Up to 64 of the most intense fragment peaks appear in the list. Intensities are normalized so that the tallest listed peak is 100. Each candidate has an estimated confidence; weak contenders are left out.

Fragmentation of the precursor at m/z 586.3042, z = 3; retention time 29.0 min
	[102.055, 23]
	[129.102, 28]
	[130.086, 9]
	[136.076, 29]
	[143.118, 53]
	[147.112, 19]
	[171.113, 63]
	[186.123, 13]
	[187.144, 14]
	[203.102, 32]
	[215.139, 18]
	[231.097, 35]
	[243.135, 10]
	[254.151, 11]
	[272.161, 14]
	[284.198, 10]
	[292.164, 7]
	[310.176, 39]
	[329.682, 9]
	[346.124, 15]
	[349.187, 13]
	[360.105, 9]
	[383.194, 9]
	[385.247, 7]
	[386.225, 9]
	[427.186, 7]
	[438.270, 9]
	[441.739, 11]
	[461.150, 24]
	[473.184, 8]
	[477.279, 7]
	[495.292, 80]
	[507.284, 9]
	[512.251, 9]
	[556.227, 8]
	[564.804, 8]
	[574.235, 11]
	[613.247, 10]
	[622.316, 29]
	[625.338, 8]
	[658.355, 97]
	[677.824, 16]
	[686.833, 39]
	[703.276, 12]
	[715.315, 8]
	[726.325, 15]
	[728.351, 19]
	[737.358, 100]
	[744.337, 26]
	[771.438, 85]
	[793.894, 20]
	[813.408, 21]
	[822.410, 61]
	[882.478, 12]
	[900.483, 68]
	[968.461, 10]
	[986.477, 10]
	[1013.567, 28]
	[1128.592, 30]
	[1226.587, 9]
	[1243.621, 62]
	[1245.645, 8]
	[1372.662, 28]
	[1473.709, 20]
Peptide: LGLTEDDLELYGKYK (0.99)
Mods: none
Calculated mass: 1755.8931 Da
Precursor error: -1.3 ppm
Explained intensity: 95%
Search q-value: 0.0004
From protein: Formate--tetrahydrofolate ligase (fhs, A0A4P9C900)
Protein positions: 25-39
Observed mass: 1755.891 Da
Residues the ladder does not order: none
Peak annotations: 102.055 E immonium | 129.102 y1-H2O | 130.086 y1-NH3 | 136.076 Y immonium | 143.118 a2 | 147.112 y1 | 171.113 b2 | 186.123 internal-GK | 187.144 internal-LT-CO | 203.102 internal-TE-CO | 215.139 internal-LT | 231.097 internal-TE | 243.135 internal-LE | 254.151 internal-GLT-H2O | 272.161 internal-GLT | 284.198 b3 | 292.164 y2-H2O | 310.176 y2 | 329.682 y5++ | 346.124 internal-TED | 349.187 internal-YGK | 360.105 internal-EDD | 385.247 b4 | 386.225 y6++ | 438.270 y3 | 441.739 y7-H2O++ | 461.150 internal-TEDD | 473.184 internal-EDDL | 477.279 y4-H2O | 495.292 y4 | 507.284 y8++ | 512.251 internal-YGKY | 564.804 y9++ | 622.316 y10++ | 658.355 y5 | 677.824 y11-H2O++ | 686.833 y11++ | 726.325 b7-H2O | 728.351 y12-H2O++ | 737.358 y12++ | 744.337 b7 | 771.438 y6 | 793.894 y13++ | 813.408 y14-H2O++ | 822.410 y14++ | 882.478 y7-H2O | 900.483 y7 | 968.461 b9-H2O | 986.477 b9 | 1013.567 y8 | 1128.592 y9 | 1226.587 y10-NH3 | 1243.621 y10 | 1372.662 y11 | 1473.709 y12

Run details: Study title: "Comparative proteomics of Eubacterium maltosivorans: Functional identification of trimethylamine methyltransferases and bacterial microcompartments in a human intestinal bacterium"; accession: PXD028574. Origin (species): Eubacterium maltosivorans. Sample details: material: cells; medium: basal medium with 2.5 g/L peptone and 2.5 g/L yeast extract; treatment: betaine; dose: 20 mM; time: late exponential phase. The sample was digested using trypsin. For these measurements the instrument was Orbitrap Exploris 480 and fragmentation was done by HCD.